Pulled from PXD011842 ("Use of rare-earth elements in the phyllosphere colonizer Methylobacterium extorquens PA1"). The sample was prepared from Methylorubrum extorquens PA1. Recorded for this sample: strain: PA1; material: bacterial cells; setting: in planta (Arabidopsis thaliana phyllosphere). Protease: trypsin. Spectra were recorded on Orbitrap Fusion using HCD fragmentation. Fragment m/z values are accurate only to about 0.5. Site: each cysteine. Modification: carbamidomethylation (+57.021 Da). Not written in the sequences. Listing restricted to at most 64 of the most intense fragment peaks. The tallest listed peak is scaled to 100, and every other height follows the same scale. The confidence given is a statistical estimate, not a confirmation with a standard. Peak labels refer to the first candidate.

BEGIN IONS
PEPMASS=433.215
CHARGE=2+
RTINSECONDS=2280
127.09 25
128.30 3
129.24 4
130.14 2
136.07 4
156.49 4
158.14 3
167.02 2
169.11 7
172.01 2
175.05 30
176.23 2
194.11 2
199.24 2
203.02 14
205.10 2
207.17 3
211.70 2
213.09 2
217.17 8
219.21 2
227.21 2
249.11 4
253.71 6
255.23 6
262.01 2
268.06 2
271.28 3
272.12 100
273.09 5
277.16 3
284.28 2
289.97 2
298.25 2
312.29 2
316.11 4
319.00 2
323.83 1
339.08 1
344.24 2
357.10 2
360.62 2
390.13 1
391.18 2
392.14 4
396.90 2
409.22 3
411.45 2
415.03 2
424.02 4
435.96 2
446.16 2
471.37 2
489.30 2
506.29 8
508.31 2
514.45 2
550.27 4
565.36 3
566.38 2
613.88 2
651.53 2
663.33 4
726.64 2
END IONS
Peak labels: 272.12 -> y2+, 175.05 -> y1+ or a2+, 203.02 -> b2+, 550.27 -> y4+, 316.11 -> b3+, 663.33 -> y5+, 136.07 -> imm. Y, 158.14 -> y1-NH3+, 298.25 -> b3-H2O+
Peptide: AMLYDPR (more likely than not, 80%) / something unlisted (less likely, 20%)
Precursor neutral mass: 864.415 Da